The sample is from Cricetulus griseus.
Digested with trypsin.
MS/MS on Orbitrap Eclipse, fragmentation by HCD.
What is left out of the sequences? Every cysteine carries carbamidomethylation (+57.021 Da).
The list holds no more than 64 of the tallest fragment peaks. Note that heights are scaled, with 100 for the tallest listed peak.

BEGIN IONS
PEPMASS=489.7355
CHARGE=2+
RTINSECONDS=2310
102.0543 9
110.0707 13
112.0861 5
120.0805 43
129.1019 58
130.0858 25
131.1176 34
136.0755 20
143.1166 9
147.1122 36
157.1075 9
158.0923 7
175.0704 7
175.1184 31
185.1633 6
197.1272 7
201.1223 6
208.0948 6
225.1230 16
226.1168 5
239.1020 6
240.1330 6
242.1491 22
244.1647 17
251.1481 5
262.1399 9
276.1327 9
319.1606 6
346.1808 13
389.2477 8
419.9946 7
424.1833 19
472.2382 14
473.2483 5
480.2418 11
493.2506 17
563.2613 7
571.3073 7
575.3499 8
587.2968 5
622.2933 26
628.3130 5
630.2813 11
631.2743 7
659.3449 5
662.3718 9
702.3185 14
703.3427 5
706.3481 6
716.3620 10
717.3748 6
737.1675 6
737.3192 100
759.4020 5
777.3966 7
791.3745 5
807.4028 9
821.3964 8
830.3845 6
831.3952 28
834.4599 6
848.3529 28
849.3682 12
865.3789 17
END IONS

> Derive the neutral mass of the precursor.
With 1.00728 as the proton mass, (m/z − 1.00728) × 2 = 977.456 Da.

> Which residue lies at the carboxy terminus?
Arginine, R.

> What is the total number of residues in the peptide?
A total of 8 residues.

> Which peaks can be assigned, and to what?
y6 = 737.3192 | immonium F = 120.0805 | y1 = 175.1184 | y7-17 = 848.3529 | y5 = 622.2933 | b2 = 242.1491 | y7-18^2 = 424.1833 | y7 = 865.3789 | y4 = 493.2506 | b2-17 = 225.1230 | y3 = 346.1808 | immonium E = 102.0543 | y1-18 = 157.1075 | y1-17 = 158.0923 | immonium R-17 = 112.0861

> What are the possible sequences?
- LQDEFGNR, confident

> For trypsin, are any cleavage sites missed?
Missed sites: 0.